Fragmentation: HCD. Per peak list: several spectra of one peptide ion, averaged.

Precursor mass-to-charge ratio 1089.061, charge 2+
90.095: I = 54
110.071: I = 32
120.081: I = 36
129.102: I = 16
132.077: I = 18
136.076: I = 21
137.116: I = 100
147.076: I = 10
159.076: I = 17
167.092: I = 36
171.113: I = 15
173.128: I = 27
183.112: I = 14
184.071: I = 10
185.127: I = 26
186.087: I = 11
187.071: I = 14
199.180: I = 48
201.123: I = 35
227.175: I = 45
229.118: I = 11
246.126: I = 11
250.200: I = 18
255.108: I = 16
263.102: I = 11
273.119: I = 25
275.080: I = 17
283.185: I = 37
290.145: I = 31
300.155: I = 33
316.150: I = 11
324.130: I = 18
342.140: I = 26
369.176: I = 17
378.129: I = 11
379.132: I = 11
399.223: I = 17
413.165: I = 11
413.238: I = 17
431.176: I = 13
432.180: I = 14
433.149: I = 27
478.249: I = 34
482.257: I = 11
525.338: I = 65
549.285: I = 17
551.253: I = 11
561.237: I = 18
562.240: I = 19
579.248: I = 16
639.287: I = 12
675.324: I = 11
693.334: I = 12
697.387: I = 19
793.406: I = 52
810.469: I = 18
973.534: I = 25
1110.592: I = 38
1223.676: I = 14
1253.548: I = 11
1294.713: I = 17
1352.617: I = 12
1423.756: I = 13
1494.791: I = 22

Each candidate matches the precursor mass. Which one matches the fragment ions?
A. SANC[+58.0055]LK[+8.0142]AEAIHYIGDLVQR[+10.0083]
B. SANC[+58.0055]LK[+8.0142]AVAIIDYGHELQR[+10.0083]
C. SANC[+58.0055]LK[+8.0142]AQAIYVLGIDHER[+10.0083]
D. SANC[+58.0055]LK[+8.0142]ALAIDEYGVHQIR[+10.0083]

SANC[+58.0055]LK[+8.0142]AEAIHYIGDLVQR[+10.0083], labeled A. Tally of matched b and y ions: 12 for A, 5 for B, 5 for C and 5 for D.

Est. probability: 99%
Interpreted peaks:
| m/z | ion |
|---|---|
| 110.071 | immonium H |
| 136.076 | immonium Y |
| 159.076 | b2 |
| 185.127 | y1 |
| 255.108 | b3-H2O |
| 273.119 | b3 |
| 399.223 | IGDL internal |
| 482.257 | C[+58.0055]LK[+8.0142]A internal |
| 525.338 | y4 |
| 675.324 | b12-H2O^2 |
| 697.387 | y6 |
| 810.469 | y7 |
| 973.534 | y8 |
| 1110.592 | y9 |
| 1223.676 | y10 |
| 1294.713 | y11 |
| 1423.756 | y12 |
| 1494.791 | y13 |